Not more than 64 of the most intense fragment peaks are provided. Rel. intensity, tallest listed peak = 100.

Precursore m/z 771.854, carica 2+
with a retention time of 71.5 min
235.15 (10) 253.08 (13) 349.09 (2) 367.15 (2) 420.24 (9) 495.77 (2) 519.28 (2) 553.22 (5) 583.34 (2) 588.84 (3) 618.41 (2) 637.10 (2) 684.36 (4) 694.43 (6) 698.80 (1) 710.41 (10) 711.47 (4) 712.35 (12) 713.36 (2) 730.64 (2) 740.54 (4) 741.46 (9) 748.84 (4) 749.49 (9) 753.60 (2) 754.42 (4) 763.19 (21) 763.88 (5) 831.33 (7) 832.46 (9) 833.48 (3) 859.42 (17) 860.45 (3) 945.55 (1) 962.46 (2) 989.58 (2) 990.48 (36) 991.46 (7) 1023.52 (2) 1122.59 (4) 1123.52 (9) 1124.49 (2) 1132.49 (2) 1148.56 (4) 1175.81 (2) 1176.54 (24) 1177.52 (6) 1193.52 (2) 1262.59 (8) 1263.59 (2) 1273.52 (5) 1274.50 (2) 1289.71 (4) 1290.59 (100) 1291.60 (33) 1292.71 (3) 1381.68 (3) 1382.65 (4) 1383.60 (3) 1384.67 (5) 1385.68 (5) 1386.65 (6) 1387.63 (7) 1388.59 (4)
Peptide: [TMTpro]-DYEFMWNPH (confidence 99%)
Modified residues: a TMTpro tag on the N-terminus
Intensity explained: 73%
Bonds covered: 8 of 8
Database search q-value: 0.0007
Taxon: Homo sapiens
Precursor neutral mass: 1541.693 Da
Termini: one end was not made by the enzyme
Fragment matches:
235.15 (10) [y2-H2O] 253.08 (13) [y2] 349.09 (2) [unassigned] 367.15 (2) [y3] 420.24 (9) [b1] 495.77 (2) [unassigned] 519.28 (2) [unassigned] 553.22 (5) [y4] 583.34 (2) [b2] 588.84 (3) [unassigned] 618.41 (2) [unassigned] 637.10 (2) [unassigned] 684.36 (4) [unassigned] 694.43 (6) [b3-H2O] 698.80 (1) [unassigned] 710.41 (10) [unassigned] 711.47 (4) [unassigned] 712.35 (12) [b3] 713.36 (2) [b3 isotope] 730.64 (2) [unassigned] 740.54 (4) [unassigned] 741.46 (9) [unassigned] 748.84 (4) [unassigned] 749.49 (9) [unassigned] 753.60 (2) [unassigned] 754.42 (4) [unassigned] 763.19 (21) [precursor-H2O^2] 763.88 (5) [unassigned] 831.33 (7) [y6] 832.46 (9) [unassigned] 833.48 (3) [unassigned] 859.42 (17) [b4] 860.45 (3) [b4 isotope] 945.55 (1) [unassigned] 962.46 (2) [unassigned] 989.58 (2) [unassigned] 990.48 (36) [b5] 991.46 (7) [b5 isotope] 1023.52 (2) [unassigned] 1122.59 (4) [unassigned] 1123.52 (9) [y8] 1124.49 (2) [y8 isotope] 1132.49 (2) [unassigned] 1148.56 (4) [a6] 1175.81 (2) [unassigned] 1176.54 (24) [b6] 1177.52 (6) [b6 isotope] 1193.52 (2) [unassigned] 1262.59 (8) [a7] 1263.59 (2) [unassigned] 1273.52 (5) [b7-NH3] 1274.50 (2) [b7-NH3 isotope] 1289.71 (4) [unassigned] 1290.59 (100) [b7] 1291.60 (33) [b7 isotope] 1292.71 (3) [unassigned] 1381.68 (3) [unassigned] 1382.65 (4) [unassigned] 1383.60 (3) [unassigned] 1384.67 (5) [unassigned] 1385.68 (5) [unassigned] 1386.65 (6) [unassigned] 1387.63 (7) [b8] 1388.59 (4) [b8 isotope]

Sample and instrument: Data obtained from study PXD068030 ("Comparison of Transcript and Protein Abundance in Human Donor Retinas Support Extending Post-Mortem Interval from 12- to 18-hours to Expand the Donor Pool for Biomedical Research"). The biological source of the sample is Homo sapiens. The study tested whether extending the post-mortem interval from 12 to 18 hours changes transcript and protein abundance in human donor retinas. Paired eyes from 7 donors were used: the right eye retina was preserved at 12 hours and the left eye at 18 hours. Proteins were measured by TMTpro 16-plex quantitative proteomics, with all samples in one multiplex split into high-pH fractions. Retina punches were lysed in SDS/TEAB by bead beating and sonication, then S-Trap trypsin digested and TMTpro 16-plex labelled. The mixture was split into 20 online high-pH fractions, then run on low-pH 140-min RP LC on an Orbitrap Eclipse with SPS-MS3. Experimental condition: material: retina (macular punch inferior to fovea); mixed in multiplex: post-mortem interval 12 h and 18 h, 7 donors; fraction: high pH fraction 23% acetonitrile. Protease used: trypsin. Acquired on Orbitrap Eclipse with CID. Fragment tolerance: 0.5 m/z.